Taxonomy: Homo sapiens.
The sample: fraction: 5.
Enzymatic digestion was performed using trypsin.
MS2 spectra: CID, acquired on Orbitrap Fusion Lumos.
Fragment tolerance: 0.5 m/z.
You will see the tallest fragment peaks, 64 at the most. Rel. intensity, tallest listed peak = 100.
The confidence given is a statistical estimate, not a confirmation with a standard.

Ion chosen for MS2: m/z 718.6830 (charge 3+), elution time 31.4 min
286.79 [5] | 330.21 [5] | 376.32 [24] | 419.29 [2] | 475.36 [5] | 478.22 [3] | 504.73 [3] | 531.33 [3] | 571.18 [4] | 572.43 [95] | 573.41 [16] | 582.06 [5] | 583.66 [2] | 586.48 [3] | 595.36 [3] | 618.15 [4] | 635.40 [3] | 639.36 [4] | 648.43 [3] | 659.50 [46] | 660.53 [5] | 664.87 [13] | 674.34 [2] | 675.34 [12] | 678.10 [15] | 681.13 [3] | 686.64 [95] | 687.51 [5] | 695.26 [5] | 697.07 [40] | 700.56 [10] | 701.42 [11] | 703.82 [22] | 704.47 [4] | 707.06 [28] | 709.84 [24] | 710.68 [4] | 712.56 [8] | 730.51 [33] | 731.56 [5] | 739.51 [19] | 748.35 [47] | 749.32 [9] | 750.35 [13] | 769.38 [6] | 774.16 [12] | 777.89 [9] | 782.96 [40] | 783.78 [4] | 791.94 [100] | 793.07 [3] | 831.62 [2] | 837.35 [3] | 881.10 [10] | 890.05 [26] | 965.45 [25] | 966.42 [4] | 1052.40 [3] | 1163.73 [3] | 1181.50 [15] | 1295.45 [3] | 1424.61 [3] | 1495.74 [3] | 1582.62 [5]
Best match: [+229.1629]-SC[+57.0215]GTDSQSENEASPVK[+229.1629] - confident, 99%
Precursor mass error: -1.9 ppm
Cleavages seen: 12 of 15
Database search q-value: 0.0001
Protein match: AN1-type zinc finger protein 3 (ZFAND3, Q9H8U3)
Protein positions: 117-132
Taxon: Homo sapiens
Fragment annotation:
376.32  y1
475.36  y2
572.43  y3
286.79  y3^2
659.50  y4
330.21  y4^2
730.51  y5
595.36  y9^2
635.40  b4
750.35  b5
837.35  b6
965.45  b7
1052.40  b8
1181.50  b9
1295.45  b10
648.43  b10^2
1424.61  b11
1495.74  b12
748.35  b12^2
1582.62  b13
791.94  b13^2
890.05  b15^2
586.48  y9-H2O^2
639.36  b10-H2O^2
703.82  b11-H2O^2
739.51  b12-H2O^2
782.96  b13-H2O^2
881.10  b15-H2O^2
573.41  y3 iso1
660.53  y4 iso1
731.56  y5 iso1
966.42  b7 iso1